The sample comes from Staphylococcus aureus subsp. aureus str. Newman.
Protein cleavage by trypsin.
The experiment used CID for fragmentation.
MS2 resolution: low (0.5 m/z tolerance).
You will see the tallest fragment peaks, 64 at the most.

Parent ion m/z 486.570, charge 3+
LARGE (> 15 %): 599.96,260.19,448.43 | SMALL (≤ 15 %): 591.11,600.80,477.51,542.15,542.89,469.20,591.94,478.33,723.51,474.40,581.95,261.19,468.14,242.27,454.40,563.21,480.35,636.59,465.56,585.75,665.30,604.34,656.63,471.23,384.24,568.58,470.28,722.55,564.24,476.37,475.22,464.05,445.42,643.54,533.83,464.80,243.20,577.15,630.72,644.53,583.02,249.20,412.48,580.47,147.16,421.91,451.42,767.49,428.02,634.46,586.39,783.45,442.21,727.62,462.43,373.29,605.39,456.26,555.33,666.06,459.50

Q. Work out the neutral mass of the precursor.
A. (m/z − 1.00728) × 3 = 1456.688 Da.

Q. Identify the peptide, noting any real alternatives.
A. DGDKFKYDNDIK (confident, 99%)

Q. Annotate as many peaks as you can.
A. y2-H2O = 242.27, y2 = 260.19, y7++ or y11+++ = 448.43, b9++ = 542.15, b5 = 563.21, y9++ = 585.75, b10-H2O++ or b10-NH3++ = 591.11, b10++ = 599.96

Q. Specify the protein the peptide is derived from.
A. Probable glycine dehydrogenase (decarboxylating) subunit 2 (gcvPB, A6QH79), residues 307 to 318.

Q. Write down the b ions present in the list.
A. b5, b9 and b10.

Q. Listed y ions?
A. y2 and y9.

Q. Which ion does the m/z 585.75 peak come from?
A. Peak m/z 585.75 -> y9++: the last 9 residues (KFKYDNDIK), charge 2+.